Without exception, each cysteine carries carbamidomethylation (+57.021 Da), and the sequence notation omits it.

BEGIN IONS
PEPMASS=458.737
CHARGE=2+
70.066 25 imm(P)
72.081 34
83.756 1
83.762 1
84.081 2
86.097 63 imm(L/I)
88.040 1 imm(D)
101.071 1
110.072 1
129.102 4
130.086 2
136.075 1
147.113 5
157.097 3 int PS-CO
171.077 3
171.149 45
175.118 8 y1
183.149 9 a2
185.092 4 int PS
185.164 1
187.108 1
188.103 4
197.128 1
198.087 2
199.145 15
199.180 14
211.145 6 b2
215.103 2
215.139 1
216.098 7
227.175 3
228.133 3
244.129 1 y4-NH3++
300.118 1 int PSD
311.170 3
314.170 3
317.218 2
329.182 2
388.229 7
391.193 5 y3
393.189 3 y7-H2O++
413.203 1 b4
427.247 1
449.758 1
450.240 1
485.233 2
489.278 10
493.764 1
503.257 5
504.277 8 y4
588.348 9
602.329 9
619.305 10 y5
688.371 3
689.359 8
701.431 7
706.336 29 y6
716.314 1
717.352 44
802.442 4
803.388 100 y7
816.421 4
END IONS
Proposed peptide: LPSDISER 90%
Monoisotopic mass: 915.4662 Da
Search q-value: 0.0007
Neutral mass: 915.459 Da
Order not fixed by the main ion series: S6-E7

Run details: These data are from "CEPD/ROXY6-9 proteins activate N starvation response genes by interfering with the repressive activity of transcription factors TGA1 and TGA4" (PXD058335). Source species: Arabidopsis thaliana. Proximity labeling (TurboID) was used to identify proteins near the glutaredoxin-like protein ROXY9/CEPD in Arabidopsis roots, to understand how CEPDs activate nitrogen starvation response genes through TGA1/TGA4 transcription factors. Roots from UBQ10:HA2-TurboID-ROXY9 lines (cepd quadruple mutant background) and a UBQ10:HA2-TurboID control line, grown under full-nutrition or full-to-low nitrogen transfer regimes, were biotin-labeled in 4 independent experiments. Recorded for this sample: strain: Col-0; material: root; treatment: biotin 150 µM, 1 h; extract: streptavidin pull-down of biotinylated proteins. Peptides were generated by digestion with trypsin. Recorded on Q Exactive HF. These are deconvoluted peaks, so an ion of higher charge, the precursor included, can appear at its 1+ m/z.